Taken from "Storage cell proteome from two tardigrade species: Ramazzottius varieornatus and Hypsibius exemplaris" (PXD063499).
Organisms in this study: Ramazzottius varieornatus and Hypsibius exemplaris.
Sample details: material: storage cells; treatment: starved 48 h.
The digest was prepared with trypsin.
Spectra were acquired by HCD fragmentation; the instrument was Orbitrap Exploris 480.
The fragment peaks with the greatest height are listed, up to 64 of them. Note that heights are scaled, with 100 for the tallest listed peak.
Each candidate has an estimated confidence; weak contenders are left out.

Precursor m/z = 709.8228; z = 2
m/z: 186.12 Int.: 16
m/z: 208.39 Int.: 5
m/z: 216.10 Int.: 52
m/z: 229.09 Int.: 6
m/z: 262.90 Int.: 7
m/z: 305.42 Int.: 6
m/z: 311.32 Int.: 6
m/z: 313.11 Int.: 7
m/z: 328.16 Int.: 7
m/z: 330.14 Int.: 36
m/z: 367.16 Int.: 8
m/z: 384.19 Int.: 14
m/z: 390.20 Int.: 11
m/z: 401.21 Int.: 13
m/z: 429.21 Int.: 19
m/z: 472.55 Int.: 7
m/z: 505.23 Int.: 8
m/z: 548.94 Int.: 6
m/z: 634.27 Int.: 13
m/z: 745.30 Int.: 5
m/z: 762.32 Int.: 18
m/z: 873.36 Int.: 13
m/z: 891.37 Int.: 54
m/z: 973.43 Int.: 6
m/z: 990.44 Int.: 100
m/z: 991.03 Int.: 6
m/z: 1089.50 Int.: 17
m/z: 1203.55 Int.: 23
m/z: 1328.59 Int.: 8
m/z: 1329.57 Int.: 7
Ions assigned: 216.10 -> b2 | 229.09 -> internal-NN | 313.11 -> b3-NH3 | 330.14 -> b3 | 390.20 -> y3 | 401.21 -> a4 | 429.21 -> b4 | 505.23 -> y4 | 634.27 -> y5 | 745.30 -> y6-NH3 | 762.32 -> y6 | 873.36 -> y7-H2O | 891.37 -> y7 | 990.44 -> y8 | 1089.50 -> y9 | 1203.55 -> y10
Candidate peptides:
1. TNNVVEQEDNEK (0.99)
PTMs: none
Elemental formula: C56H91N17O26
Mass error: -0.8 ppm
Residues the ladder does not order: T1-N2, N10-K12